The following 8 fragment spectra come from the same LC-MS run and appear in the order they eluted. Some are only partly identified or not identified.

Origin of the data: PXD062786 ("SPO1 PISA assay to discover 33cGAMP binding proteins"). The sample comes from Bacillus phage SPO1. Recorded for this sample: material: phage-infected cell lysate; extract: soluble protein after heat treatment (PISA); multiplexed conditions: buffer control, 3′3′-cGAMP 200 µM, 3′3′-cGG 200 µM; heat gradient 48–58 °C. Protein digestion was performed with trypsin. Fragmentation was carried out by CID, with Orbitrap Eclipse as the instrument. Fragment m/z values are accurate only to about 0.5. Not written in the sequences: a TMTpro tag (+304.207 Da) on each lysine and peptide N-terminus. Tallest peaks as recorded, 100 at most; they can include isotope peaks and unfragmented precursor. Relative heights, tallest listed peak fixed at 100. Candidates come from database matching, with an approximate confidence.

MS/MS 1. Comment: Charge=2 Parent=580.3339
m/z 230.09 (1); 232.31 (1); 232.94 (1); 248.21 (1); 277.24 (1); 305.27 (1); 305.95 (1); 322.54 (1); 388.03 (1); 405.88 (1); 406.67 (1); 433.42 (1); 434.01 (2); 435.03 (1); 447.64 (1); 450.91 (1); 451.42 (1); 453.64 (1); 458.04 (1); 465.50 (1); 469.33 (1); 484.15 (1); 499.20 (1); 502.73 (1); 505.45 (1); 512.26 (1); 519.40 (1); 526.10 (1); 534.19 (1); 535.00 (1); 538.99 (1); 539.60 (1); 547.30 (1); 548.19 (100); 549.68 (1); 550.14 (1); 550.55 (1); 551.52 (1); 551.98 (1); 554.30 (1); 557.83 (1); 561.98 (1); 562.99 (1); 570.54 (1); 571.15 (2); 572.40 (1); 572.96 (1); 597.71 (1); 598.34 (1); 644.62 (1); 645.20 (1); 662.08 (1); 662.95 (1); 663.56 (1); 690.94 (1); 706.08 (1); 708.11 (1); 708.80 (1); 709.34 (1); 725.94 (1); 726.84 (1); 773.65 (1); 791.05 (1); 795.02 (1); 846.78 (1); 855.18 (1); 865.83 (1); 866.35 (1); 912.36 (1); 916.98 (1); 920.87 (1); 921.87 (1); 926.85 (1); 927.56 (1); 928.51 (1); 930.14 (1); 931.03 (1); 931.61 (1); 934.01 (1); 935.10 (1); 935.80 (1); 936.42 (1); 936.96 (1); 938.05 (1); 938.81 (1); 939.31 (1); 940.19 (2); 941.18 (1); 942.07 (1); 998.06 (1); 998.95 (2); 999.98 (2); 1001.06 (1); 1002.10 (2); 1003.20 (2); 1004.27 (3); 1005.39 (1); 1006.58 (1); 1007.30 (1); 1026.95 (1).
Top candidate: not identified

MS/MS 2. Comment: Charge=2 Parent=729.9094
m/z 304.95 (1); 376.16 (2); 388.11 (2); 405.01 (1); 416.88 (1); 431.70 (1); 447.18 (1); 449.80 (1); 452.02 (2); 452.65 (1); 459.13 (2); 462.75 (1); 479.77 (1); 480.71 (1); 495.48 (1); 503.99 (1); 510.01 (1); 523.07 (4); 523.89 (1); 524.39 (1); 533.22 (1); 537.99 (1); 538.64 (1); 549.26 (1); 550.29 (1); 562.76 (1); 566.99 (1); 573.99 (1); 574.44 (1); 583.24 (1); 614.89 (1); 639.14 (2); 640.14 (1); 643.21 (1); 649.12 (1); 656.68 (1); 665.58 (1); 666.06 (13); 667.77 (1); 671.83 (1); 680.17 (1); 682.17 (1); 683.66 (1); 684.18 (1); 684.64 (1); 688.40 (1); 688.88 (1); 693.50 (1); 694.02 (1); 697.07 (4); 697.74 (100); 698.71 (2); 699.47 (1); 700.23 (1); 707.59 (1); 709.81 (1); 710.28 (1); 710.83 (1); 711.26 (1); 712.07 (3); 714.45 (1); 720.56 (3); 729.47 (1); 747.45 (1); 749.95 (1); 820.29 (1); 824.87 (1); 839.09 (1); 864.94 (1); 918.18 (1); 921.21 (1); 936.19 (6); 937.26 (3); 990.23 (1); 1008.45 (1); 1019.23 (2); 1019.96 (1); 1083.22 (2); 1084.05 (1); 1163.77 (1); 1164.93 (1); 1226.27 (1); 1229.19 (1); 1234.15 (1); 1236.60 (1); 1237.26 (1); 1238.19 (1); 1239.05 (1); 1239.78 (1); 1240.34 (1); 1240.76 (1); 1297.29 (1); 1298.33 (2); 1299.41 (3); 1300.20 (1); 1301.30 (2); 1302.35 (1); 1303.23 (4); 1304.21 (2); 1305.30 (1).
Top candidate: AM(ox)PEATSK
Reliability: unlikely, 30%
Runners-up: anything else, likely, 70%
Identified fragments: 639.14 [y3], 936.19 [y6], 1083.22 [y7], 376.16 [b1], 523.07 [b2], 720.56 [prec-H2O++], 523.89 [b2 M+1], 640.14 [y3 M+1], 937.26 [y6 M+1], 1084.05 [y7 M+1]

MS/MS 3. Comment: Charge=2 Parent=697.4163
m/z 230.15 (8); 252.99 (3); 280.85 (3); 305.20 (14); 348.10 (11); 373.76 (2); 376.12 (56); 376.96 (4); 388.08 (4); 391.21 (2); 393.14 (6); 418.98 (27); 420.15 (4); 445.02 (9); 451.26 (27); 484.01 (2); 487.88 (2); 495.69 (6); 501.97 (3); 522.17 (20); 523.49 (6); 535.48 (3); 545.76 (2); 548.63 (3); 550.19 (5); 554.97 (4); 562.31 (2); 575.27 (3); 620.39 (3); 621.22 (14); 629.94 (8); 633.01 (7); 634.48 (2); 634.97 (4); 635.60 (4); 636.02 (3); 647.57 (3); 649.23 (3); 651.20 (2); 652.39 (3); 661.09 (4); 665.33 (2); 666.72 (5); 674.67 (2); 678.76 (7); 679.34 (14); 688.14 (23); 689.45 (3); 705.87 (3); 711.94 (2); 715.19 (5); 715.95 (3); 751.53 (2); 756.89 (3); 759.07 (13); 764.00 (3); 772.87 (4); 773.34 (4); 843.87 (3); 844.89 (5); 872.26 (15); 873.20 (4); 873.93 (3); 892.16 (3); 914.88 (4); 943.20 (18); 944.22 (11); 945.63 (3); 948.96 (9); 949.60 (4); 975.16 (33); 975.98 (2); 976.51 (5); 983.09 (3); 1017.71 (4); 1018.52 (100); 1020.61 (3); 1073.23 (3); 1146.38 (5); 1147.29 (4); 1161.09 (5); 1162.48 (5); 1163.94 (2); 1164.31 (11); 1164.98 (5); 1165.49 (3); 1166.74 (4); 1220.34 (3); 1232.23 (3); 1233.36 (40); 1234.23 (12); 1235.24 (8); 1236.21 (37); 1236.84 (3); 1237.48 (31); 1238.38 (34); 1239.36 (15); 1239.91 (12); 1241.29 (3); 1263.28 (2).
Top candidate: NPQEAVK
Reliability: unlikely, 25%
Runners-up: anything else, likely, 75%
Identified fragments: 451.26 [y1], 550.19 [y2], 621.22 [y3], 376.12 [y4++], 975.16 [y6], 418.98 [b1], 943.20 [b6], 688.14 [prec-H2O++], 420.15 [b1 M+1], 944.22 [b6 M+1], 975.98 [y6 M+1]

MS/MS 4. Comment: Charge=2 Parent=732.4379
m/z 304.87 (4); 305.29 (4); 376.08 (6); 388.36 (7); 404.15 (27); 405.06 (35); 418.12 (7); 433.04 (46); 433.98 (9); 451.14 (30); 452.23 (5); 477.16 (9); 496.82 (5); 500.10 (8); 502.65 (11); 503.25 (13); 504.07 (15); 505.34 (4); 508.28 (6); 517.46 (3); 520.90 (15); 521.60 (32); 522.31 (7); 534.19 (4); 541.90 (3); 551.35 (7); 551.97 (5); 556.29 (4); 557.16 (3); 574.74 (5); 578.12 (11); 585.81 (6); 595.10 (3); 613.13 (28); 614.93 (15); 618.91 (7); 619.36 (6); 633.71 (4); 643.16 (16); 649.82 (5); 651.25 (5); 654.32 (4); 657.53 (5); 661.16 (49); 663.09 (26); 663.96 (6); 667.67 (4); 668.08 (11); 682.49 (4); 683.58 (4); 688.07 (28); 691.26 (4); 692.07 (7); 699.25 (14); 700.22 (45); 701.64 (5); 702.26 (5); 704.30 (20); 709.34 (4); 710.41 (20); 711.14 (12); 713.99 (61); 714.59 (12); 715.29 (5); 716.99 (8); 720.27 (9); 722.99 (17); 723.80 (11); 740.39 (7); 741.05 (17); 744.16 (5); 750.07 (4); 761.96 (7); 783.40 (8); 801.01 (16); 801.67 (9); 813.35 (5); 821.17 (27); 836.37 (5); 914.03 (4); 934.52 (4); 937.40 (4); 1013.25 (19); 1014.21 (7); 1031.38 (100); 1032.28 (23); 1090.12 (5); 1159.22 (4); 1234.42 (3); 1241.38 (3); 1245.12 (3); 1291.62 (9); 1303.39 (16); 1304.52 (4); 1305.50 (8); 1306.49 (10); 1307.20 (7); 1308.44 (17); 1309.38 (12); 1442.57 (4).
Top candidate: QPISAPDK
Reliability: unlikely, 25%
Runners-up: anything else, likely, 75%
Identified fragments: 451.14 [y1], 663.09 [y3], 821.17 [y5], 1031.38 [y7], 433.04 [b1], 643.16 [b3], 1013.25 [b7], 405.06 [a1], 433.98 [b1 M+1], 452.23 [y1 M+1], 663.96 [y3 M+1], 1014.21 [b7 M+1], 1032.28 [y7 M+1]

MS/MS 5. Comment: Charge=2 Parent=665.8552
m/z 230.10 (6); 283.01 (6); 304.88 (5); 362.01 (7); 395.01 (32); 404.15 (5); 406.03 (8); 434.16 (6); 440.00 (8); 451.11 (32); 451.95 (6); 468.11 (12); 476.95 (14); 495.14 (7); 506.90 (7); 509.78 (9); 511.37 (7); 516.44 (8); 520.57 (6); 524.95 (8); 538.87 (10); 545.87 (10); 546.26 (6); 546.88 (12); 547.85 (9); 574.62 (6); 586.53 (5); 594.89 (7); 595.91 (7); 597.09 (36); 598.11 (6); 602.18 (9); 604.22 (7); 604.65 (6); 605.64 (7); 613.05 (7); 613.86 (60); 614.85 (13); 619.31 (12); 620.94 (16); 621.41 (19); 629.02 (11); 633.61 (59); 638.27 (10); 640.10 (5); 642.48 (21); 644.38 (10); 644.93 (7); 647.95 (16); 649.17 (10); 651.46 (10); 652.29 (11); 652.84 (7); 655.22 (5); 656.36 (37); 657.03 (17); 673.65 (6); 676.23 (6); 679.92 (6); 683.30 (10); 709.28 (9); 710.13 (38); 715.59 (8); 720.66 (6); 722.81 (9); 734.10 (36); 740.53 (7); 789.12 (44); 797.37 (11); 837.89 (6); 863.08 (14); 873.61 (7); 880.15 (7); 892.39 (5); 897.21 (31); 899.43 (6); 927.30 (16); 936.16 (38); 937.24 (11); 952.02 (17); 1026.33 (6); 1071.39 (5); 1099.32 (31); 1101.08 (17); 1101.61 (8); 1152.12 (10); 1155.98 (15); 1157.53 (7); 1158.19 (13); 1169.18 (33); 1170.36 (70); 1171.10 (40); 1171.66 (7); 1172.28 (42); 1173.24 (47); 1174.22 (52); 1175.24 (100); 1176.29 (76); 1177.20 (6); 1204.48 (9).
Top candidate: ENLQYFGR
Reliability: unlikely, 35%
Runners-up: anything else, likely, 65%
Identified fragments: 897.21 [y7], 434.16 [b1], 789.12 [b4], 1099.32 [b6], 362.01 [y3-NH3], 524.95 [y4-NH3], 880.15 [y7-NH3], 406.03 [a1], 1071.39 [a6], 656.36 [prec-H2O++]

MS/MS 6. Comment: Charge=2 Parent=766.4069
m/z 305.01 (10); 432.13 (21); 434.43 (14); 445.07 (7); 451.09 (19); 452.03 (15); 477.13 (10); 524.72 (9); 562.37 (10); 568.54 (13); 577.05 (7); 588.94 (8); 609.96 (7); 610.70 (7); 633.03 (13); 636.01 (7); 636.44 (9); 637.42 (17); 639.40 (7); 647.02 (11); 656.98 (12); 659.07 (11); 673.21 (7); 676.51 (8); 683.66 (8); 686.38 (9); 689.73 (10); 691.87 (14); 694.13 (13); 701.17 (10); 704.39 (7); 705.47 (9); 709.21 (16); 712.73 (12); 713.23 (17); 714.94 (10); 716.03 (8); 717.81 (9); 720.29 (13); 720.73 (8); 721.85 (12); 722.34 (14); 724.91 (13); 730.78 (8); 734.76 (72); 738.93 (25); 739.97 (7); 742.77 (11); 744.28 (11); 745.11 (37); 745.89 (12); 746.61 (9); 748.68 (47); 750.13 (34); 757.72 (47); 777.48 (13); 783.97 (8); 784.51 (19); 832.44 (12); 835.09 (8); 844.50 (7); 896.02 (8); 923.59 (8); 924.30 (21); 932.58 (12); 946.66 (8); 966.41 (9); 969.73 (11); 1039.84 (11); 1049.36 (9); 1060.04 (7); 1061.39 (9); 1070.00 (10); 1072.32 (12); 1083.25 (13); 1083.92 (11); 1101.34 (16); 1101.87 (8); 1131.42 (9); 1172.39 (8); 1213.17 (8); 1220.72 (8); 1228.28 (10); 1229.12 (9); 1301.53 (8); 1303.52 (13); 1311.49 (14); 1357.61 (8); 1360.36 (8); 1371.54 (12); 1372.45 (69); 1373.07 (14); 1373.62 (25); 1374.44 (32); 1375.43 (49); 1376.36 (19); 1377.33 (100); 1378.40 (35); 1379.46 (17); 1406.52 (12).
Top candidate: unknown

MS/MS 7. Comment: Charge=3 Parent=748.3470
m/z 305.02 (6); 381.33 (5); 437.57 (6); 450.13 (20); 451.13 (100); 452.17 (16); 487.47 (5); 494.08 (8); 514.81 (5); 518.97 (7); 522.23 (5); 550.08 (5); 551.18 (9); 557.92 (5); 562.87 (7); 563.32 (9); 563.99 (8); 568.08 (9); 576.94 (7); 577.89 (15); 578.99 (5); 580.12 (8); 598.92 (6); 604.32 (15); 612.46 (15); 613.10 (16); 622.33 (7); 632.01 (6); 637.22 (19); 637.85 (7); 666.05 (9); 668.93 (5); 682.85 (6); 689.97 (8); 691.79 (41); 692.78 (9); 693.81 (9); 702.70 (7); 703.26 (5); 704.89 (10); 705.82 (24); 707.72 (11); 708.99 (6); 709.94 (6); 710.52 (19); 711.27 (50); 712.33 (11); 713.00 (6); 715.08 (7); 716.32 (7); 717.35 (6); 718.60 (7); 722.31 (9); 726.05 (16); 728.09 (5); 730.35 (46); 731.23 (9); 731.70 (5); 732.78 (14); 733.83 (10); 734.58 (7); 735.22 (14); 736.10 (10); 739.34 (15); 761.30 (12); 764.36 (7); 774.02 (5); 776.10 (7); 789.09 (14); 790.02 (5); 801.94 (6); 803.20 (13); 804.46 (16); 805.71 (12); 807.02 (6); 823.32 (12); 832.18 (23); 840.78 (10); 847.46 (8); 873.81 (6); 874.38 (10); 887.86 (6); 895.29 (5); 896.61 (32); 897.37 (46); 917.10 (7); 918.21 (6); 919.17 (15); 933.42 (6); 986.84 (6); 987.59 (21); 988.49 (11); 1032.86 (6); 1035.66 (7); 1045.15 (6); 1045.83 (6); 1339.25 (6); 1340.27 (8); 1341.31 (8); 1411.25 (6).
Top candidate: not identified

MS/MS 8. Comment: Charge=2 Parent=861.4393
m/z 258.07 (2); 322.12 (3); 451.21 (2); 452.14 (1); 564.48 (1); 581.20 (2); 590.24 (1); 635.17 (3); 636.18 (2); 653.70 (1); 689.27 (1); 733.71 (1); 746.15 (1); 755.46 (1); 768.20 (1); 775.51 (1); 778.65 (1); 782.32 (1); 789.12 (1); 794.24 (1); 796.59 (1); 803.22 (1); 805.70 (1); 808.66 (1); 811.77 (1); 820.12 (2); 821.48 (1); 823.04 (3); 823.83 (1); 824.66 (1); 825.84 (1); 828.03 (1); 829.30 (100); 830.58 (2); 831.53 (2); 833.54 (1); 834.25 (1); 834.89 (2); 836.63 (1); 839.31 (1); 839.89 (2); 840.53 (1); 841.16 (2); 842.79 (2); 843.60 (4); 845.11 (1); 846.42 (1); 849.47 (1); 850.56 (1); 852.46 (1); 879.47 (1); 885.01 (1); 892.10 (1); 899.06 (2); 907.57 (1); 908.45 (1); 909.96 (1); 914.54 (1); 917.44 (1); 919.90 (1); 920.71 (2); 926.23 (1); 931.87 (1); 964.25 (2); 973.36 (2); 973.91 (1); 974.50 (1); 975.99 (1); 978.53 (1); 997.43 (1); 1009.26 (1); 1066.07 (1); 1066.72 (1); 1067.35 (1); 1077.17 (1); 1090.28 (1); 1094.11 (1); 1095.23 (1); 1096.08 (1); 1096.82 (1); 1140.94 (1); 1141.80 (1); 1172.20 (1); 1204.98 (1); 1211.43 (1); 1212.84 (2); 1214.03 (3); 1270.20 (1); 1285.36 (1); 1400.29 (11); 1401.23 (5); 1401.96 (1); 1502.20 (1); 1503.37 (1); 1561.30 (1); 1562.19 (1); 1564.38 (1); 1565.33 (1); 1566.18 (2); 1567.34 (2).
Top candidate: FELESVYLDM(ox)R
Reliability: possible, 40%
Runners-up: anything else, possible, 60%
Identified fragments: 322.12 [y2], 823.04 [b4], 1400.29 [b9], 1401.23 [b9 M+1]